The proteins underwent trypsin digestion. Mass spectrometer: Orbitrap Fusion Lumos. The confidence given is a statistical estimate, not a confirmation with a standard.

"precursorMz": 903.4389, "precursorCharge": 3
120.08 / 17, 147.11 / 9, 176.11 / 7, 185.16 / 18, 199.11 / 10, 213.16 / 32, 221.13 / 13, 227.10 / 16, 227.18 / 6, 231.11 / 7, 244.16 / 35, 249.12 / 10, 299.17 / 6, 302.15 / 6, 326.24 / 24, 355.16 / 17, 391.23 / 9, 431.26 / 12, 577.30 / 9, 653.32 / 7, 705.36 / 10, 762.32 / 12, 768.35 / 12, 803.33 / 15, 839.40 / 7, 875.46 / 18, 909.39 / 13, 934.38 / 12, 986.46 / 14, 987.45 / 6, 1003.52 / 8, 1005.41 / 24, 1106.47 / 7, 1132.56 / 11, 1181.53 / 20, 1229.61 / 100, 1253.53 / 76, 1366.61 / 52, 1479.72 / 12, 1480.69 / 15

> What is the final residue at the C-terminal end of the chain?
Lysine, i.e. K.

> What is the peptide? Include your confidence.
FTAMSSHFTQDLLPEQGIQDAFPK
Match probability: 99%
Competing matches: none

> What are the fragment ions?
147.11 -> y1 +K | 244.16 -> y2 +P | 391.23 -> y3 +F | 577.30 -> y5 +DA | 705.36 -> y6 +Q | 875.46 -> y8 +GI | 1003.52 -> y9 +Q | 1132.56 -> y10 +E | 1229.61 -> y11 +P | 249.12 -> b2 +FT | 762.32 -> b7 | 909.39 -> b8 +F | 1253.53 -> b11 +TQD | 1366.61 -> b12 +L | 231.11 -> b2-H2O | 302.15 -> b3-H2O | 221.13 -> a2 | 199.11 -> internal PE-CO | 227.10 -> internal PE | 227.18 -> internal LL | 299.17 -> internal QGI | 355.16 -> internal PEQ | 653.32 -> internal PEQGIQ | 120.08 -> F immonium